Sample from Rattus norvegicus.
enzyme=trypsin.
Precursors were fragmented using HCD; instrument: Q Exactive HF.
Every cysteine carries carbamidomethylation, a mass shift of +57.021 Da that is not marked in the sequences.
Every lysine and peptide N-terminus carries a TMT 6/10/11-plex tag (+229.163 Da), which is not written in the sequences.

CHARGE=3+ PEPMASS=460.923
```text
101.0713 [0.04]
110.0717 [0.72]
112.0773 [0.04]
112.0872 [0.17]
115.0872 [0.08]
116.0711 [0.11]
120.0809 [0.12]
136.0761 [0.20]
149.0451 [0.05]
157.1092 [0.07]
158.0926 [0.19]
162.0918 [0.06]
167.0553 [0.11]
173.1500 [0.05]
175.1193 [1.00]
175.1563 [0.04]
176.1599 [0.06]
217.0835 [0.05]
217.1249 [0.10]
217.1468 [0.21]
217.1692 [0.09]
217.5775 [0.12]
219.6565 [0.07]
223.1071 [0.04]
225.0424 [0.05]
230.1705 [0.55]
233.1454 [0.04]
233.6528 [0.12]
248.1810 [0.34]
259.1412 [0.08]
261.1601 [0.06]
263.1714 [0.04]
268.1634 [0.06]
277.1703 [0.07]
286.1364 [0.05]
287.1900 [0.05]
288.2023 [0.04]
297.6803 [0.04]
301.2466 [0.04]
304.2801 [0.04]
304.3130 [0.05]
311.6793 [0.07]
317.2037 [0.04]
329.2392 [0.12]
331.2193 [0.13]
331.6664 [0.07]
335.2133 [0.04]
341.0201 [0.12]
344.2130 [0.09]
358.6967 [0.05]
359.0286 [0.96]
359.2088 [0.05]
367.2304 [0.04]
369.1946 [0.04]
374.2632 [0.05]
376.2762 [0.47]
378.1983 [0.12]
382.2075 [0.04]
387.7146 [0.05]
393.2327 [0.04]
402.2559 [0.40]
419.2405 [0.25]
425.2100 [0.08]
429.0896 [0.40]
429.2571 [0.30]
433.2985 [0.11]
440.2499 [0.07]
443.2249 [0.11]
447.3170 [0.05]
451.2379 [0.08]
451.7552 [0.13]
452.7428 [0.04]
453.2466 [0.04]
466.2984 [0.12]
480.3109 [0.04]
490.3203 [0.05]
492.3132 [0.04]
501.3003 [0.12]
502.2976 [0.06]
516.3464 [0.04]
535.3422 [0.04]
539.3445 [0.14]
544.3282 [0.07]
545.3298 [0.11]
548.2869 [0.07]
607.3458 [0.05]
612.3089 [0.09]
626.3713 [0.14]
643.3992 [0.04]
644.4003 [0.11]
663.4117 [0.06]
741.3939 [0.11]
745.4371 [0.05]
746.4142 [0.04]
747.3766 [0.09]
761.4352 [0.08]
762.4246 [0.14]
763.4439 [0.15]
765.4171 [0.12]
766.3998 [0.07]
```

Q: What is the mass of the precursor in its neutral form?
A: Mass (neutral) 1379.747 Da, computed as (m/z − 1.00728) × 3.

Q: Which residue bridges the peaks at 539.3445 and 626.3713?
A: Between the peaks lies a gap of 87.0268, matching serine (S), for which the residue mass is 87.0320.

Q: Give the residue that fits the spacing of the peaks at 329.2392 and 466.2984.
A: It works out to 137.0592, which fits histidine (H) (residue mass 137.0589).

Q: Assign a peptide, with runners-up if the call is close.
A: VHSSDSYK
Reliability: near certain, 99%

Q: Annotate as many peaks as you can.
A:
imm. H 110.07
tag ion 230.17
y(1) 376.28
imm. Y 136.08
y(3) 626.37
y(2) 539.34
b(1) 329.24
b(2)(2+) 233.65
b(5)(2+) 378.20
b(2) 466.30
y(4) 741.39
b(4)-H2O(2+) 311.68
b(3)(2+) 277.17
b(3)-H2O(2+) 268.16
a(1) 301.25
b(5)-H2O(2+) 369.19

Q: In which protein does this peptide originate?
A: WD repeat-containing protein 89 (Wdr89, Q5FVP5), residues 374 to 381.

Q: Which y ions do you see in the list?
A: y1, y2, y3 and y4.

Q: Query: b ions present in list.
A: b1, b2, b3 and b5.

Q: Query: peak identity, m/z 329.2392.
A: The identity of the m/z 329.2392 peak is b(1): the first residue (V), charge 1+.